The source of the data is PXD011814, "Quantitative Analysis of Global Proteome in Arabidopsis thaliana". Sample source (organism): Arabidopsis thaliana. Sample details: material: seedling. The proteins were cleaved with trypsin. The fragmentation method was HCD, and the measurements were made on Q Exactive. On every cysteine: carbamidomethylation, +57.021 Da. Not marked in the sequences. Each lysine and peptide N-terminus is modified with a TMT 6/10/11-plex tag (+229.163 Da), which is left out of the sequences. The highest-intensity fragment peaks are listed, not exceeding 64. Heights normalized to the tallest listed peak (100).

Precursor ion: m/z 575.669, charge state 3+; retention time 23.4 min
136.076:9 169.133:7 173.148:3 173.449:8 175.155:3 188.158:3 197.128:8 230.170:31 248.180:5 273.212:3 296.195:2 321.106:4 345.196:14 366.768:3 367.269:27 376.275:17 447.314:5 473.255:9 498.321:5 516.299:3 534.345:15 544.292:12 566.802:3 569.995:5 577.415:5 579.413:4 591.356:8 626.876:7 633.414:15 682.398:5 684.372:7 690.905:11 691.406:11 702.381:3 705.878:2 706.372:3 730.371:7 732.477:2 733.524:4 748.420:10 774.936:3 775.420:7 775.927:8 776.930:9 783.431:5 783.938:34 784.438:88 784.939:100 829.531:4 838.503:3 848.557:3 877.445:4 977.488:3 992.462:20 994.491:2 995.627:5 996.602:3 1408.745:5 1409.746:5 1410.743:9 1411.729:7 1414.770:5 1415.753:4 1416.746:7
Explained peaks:
m/z 376.275: y1 +K
m/z 367.269: y2 2+ +K
m/z 848.557: y3 +D
m/z 995.627: y4 +F
m/z 498.321: y4 2+
m/z 591.356: y5 2+ +W
m/z 626.876: y6 2+ +A
m/z 690.905: y7 2+ +Q
m/z 345.196: b1 +D
m/z 473.255: b2 +Q
m/z 544.292: b3 +A
m/z 730.371: b4 +W
m/z 877.445: b5 +F
m/z 992.462: b6 +D
m/z 682.398: y7-NH3 2+
m/z 516.299: a3
m/z 702.381: a4
m/z 569.995: parent-NH3 3+
m/z 230.170: tag ion
m/z 691.406: y7 2+ M+1
Match: DQAWFDKK
Chance of being right: 0.99
Modified residues: only the fixed ones | Order taken from the database: none